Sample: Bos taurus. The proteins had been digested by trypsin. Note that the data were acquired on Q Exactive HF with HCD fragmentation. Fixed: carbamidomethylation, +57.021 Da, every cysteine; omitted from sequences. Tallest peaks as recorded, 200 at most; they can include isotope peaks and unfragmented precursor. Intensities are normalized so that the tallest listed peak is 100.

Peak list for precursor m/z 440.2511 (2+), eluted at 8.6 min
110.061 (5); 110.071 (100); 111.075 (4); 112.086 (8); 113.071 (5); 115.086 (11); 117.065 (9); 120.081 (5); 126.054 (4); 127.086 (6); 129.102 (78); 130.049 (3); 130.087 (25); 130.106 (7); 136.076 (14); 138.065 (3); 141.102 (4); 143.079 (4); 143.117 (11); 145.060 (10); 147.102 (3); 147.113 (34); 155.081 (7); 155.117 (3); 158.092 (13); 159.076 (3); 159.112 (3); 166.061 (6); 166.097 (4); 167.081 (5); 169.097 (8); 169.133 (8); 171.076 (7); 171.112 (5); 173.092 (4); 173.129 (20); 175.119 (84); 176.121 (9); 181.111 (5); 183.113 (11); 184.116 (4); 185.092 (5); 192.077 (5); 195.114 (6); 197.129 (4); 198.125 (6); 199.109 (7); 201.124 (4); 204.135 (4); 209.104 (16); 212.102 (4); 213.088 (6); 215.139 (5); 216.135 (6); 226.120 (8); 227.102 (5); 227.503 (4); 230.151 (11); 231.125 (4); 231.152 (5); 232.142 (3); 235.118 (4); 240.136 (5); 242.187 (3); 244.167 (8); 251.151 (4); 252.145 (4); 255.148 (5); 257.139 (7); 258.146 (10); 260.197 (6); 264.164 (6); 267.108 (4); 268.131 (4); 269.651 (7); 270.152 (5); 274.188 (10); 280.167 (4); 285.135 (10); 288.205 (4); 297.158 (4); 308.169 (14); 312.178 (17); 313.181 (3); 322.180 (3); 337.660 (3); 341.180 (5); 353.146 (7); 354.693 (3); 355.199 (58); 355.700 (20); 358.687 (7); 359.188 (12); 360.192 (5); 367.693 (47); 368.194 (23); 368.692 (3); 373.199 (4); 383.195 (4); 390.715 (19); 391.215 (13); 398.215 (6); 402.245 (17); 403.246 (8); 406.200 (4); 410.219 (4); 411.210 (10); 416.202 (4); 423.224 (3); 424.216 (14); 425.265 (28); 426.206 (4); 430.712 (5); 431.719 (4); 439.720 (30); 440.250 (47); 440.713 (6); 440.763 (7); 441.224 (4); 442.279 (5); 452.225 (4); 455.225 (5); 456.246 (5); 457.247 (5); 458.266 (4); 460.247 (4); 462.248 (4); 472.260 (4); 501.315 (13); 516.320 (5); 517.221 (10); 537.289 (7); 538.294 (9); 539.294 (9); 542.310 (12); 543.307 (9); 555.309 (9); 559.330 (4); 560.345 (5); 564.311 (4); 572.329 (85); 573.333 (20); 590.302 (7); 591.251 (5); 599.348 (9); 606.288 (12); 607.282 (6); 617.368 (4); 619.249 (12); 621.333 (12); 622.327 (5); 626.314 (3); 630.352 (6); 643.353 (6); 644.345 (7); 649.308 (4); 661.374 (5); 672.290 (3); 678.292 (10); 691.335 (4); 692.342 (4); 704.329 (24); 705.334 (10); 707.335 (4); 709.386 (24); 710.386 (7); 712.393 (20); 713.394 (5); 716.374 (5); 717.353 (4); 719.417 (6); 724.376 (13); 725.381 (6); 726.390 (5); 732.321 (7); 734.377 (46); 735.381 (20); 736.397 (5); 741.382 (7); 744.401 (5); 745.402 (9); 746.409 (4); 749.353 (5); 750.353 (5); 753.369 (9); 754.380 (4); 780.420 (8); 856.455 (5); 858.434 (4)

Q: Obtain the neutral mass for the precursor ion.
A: 878.488 Da, where the mass equals 2 times (m/z − 1.00728).

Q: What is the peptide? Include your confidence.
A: VAHFIHR, very high, 99%

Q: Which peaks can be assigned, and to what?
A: Imm-H 110.071, Imm-H M+1 111.075, Imm-R-NH3 112.086, Imm-F 120.081, a(2) 143.117, y(1)-NH3 158.092, b(2) 171.112, y(1) 175.119, y(1) M+1 176.121, b(3) 308.169, y(2) 312.178, y(2) M+1 313.181, y(5)(2+) 355.199, y(5)(2+) M+1 355.700, y(6)(2+) 390.715, y(6)(2+) M+1 391.215, HFI internal 398.215, y(3) 425.265, prec(2+) 440.250, y(4)-NH3 555.309, y(4) 572.329, y(4) M+1 573.333, y(5) 709.386, y(5) M+1 710.386, y(6) 780.420

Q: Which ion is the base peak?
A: It is Imm-H at m/z 110.071: the immonium ion of histidine.

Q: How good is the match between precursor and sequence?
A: Calculated m/z 440.2510 implies an error of +0.2 ppm.